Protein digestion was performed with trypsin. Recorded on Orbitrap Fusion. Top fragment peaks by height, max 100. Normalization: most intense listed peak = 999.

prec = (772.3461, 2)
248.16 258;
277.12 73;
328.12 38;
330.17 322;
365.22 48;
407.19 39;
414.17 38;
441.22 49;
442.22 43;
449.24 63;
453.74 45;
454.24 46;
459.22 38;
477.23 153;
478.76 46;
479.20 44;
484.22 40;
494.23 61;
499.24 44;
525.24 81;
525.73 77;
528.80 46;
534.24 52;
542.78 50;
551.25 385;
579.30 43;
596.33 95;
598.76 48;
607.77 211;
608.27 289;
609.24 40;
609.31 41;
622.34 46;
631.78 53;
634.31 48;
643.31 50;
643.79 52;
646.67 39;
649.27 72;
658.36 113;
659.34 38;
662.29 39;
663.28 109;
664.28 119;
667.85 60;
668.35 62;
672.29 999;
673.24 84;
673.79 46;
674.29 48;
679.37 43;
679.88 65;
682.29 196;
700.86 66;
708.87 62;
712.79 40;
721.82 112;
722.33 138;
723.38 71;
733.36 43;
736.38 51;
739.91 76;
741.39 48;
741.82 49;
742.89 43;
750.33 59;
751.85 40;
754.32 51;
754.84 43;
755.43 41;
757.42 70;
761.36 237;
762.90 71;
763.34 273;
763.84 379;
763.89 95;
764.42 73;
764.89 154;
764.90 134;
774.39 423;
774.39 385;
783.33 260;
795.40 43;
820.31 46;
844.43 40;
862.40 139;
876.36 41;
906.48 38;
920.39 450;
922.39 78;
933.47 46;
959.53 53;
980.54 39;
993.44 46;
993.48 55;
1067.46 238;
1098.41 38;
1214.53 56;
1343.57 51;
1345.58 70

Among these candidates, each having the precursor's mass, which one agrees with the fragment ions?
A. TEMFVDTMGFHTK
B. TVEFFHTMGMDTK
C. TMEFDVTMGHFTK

Answer: B

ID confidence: 99%
Assignments:
  248.16 y(2)
  277.12 int(EF)
  330.17 b(3)
  459.22 b(4)-H2O
  477.23 b(4)
  494.23 y(4)
  525.73 y(9)-NH3^2+
  534.24 y(9)^2+
  551.25 y(5)
  598.76 y(10)-H2O^2+
  607.77 y(10)^2+
  608.27 y(10)^2+ isotope
  663.28 y(11)-H2O^2+
  664.28 y(6)-H2O
  672.29 y(11)^2+
  682.29 y(6)
  721.82 y(12)^2+
  722.33 y(12)^2+ isotope
  733.36 a(6)
  761.36 b(6)
  763.34 precursor-H2O^2+
  763.84 precursor-NH3^2+
  783.33 y(7)
  862.40 b(7)
  920.39 y(8)
  993.44 b(8)
  1067.46 y(9)
  1214.53 y(10)
  1343.57 y(11)